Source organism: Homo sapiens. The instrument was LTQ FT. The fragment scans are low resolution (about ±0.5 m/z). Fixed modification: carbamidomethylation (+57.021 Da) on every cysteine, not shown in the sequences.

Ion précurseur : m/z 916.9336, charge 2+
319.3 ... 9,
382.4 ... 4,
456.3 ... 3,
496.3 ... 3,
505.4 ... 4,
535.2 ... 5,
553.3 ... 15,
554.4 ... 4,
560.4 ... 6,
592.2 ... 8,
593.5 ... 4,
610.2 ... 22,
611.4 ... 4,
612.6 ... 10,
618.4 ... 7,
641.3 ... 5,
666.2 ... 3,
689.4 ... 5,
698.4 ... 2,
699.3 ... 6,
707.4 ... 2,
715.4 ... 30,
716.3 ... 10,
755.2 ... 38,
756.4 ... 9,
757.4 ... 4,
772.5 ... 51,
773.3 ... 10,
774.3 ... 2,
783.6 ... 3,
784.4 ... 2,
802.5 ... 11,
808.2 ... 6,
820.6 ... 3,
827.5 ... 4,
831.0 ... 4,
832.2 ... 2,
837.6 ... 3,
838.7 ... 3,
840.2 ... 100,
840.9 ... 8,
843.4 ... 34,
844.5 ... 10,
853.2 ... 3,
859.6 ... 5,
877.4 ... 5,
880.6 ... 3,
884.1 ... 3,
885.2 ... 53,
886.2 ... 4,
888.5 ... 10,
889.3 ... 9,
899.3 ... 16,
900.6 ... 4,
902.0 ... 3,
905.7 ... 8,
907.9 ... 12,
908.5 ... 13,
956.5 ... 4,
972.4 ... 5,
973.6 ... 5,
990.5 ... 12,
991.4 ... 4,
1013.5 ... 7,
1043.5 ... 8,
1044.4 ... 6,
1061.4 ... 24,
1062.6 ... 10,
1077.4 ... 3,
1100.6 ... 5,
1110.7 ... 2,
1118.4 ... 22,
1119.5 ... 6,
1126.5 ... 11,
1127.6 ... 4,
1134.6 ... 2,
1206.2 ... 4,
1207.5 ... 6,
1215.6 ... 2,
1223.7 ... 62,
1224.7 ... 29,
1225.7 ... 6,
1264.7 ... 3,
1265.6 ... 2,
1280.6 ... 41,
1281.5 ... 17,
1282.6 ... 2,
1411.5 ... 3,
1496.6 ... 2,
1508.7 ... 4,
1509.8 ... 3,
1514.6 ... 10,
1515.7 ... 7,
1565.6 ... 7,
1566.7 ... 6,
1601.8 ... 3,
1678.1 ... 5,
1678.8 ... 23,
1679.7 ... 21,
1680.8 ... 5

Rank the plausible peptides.
GPP[+15.9949]GPMGPP[+15.9949]GLAGPP[+15.9949]GESGR (90%)

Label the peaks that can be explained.
319.3,y3
535.2,b6-H2O
553.3,b6
554.4,b6 isotope
592.2,b7-H2O
610.2,b7
611.4,b7 isotope
612.6,y13²⁺
618.4,y6
689.4,b8-H2O
698.4,y7-NH3
707.4,b8
715.4,y7
716.3,y7 isotope
755.2,y16²⁺
772.5,y8
773.3,y8 isotope
840.2,y18²⁺
843.4,y9
844.5,y9 isotope
877.4,b10
888.5,y19²⁺
907.9,precursor-H2O²⁺
956.5,y10
972.4,b11-H2O
990.5,b11
991.4,b11 isotope
1013.5,y11
1043.5,b12-H2O
1044.4,b12-H2O isotope
1061.4,b12
1062.6,b12 isotope
1100.6,b13-H2O
1118.4,b13
1119.5,b13 isotope
1126.5,y12
1127.6,y12 isotope
1215.6,b14
1223.7,y13
1224.7,y13 isotope
1280.6,y14
1281.5,y14 isotope
1496.6,b17-H2O
1508.7,y16
1509.8,y16 isotope
1514.6,b17
1515.7,b17 isotope
1601.8,b18
1678.8,y18
1679.7,y18 isotope

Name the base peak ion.
The peak at m/z 840.2 comes from y18²⁺, that is, the last 18 residues (PGPMGPPGLAGPPGESGR), charge 2+.

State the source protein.
Collagen alpha-1(I) chain (COL1A1, P02452), residues 995 to 1014.